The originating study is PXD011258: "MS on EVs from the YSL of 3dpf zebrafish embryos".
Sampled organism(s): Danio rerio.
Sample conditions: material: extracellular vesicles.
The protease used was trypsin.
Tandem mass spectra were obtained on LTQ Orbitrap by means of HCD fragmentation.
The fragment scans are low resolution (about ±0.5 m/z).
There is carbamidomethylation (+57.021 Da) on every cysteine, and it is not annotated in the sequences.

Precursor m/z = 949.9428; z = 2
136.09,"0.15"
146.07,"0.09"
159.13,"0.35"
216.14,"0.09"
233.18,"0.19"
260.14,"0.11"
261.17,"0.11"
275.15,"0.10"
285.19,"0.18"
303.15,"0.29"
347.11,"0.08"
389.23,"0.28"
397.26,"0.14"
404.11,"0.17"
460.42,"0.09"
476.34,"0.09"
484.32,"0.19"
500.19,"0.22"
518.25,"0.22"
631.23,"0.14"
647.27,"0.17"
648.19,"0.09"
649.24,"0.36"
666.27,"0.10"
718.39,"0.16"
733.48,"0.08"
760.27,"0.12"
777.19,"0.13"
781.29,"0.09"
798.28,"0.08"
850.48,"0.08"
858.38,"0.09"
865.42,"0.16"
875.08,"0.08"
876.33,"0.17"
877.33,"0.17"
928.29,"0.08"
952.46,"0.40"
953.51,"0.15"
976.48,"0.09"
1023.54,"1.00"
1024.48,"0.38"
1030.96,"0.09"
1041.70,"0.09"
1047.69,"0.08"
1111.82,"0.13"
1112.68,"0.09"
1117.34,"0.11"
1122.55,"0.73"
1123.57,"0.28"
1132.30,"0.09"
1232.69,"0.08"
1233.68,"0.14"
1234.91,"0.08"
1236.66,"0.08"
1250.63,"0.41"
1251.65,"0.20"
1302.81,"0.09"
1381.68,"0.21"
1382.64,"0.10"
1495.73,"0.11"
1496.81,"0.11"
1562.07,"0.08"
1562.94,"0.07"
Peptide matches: {"(+26.02)-M(+15.99)ETNMQVASFAYSHIK": 0.80}
Precursor neutral mass: 1897.871 Da
Annotated peaks:
136.09,"0.15" [imm. Y]
146.07,"0.09" [a1]
159.13,"0.35" [?]
216.14,"0.09" [?]
233.18,"0.19" [?]
260.14,"0.11" [y2]
261.17,"0.11" [?]
275.15,"0.10" [a2]
285.19,"0.18" [b2-H2O]
303.15,"0.29" [b2]
347.11,"0.08" [?]
389.23,"0.28" [?]
397.26,"0.14" [y3]
404.11,"0.17" [b3]
460.42,"0.09" [?]
476.34,"0.09" [?]
484.32,"0.19" [y4]
500.19,"0.22" [b4-H2O]
518.25,"0.22" [b4]
631.23,"0.14" [b5-H2O]
647.27,"0.17" [y5]
648.19,"0.09" [y5 M+1]
649.24,"0.36" [b5]
666.27,"0.10" [?]
718.39,"0.16" [y6]
733.48,"0.08" [?]
760.27,"0.12" [b6-NH3]
777.19,"0.13" [b6]
781.29,"0.09" [?]
798.28,"0.08" [?]
850.48,"0.08" [?]
858.38,"0.09" [b7-H2O]
865.42,"0.16" [y7]
875.08,"0.08" [?]
876.33,"0.17" [b7]
877.33,"0.17" [?]
928.29,"0.08" [?]
952.46,"0.40" [y8]
953.51,"0.15" [y8 M+1]
976.48,"0.09" [?]
1023.54,"1.00" [y9]
1024.48,"0.38" [y9 M+1]
1030.96,"0.09" [?]
1041.70,"0.09" [?]
1047.69,"0.08" [?]
1111.82,"0.13" [?]
1112.68,"0.09" [?]
1117.34,"0.11" [?]
1122.55,"0.73" [y10]
1123.57,"0.28" [y10 M+1]
1132.30,"0.09" [?]
1232.69,"0.08" [y11-H2O]
1233.68,"0.14" [?]
1234.91,"0.08" [?]
1236.66,"0.08" [?]
1250.63,"0.41" [y11]
1251.65,"0.20" [y11 M+1]
1302.81,"0.09" [?]
1381.68,"0.21" [y12]
1382.64,"0.10" [y12 M+1]
1495.73,"0.11" [y13]
1496.81,"0.11" [y13 M+1]
1562.07,"0.08" [?]
1562.94,"0.07" [?]